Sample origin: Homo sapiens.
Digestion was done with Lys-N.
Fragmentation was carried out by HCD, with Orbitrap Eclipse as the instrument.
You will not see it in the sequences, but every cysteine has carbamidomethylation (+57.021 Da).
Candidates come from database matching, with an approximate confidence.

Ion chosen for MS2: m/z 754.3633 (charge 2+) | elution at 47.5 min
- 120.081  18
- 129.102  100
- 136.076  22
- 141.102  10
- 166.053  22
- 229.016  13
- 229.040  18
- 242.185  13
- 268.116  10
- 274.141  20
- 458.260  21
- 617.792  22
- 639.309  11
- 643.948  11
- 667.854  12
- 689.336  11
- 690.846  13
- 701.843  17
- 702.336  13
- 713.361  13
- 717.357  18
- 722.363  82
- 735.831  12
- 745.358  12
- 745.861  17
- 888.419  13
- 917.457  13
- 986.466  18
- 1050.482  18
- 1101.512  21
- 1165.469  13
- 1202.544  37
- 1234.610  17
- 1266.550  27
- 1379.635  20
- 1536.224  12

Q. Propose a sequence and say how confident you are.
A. KLTDCVVM[+15.9949]RDPAS (confidence 99%)

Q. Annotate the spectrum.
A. 242.185 b2 | 274.141 y3 | 458.260 b4 | 617.792 b10++ | 701.843 b12++ | 717.357 b6 | 722.363 precursor-CH4SO++ | 745.358 precursor-H2O++ | 745.861 precursor-NH3++ | 1050.482 y9 | 1202.544 y11-CH4SO | 1234.610 b10 | 1266.550 y11 | 1379.635 y12